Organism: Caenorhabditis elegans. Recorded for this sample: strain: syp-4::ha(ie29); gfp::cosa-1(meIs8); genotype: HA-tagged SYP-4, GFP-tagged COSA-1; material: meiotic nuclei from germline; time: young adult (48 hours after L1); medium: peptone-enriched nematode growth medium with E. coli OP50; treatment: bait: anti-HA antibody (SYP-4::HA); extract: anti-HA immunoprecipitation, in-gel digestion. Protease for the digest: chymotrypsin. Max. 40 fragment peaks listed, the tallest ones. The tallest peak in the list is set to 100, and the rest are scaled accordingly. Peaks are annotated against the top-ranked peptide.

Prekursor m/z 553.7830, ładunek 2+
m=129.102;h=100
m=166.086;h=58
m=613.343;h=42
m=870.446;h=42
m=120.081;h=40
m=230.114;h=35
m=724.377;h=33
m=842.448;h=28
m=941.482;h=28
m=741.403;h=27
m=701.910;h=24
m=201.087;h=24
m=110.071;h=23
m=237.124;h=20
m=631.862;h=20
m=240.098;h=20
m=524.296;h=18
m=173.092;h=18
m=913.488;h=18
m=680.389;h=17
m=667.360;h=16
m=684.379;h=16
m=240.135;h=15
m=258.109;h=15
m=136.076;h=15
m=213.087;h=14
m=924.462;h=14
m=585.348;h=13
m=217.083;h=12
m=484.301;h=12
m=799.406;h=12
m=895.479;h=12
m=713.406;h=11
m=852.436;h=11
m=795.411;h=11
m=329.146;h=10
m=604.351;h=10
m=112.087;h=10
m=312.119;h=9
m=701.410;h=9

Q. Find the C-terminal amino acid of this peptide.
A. F (phenylalanine).

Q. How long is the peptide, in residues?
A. Number of residues: 9.

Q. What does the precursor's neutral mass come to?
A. That works out to 1105.551 Da: (m/z − 1.00728) × 2.

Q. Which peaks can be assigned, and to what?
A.
112.087: R-NH3 immonium
120.081: F immonium
166.086: y1
237.124: y2
329.146: internal QAE
484.301: b4
585.348: a5
613.343: b5
713.406: a6
724.377: b6-NH3
741.403: b6
842.448: a7
852.436: b7-H2O
870.446: b7
913.488: a8
924.462: b8-NH3
941.482: b8

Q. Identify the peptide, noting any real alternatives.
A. RKQAEQEAF [0.99]

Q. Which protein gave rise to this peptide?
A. Thioredoxin domain-containing protein (sco-1, Q17557), residues 80 to 88.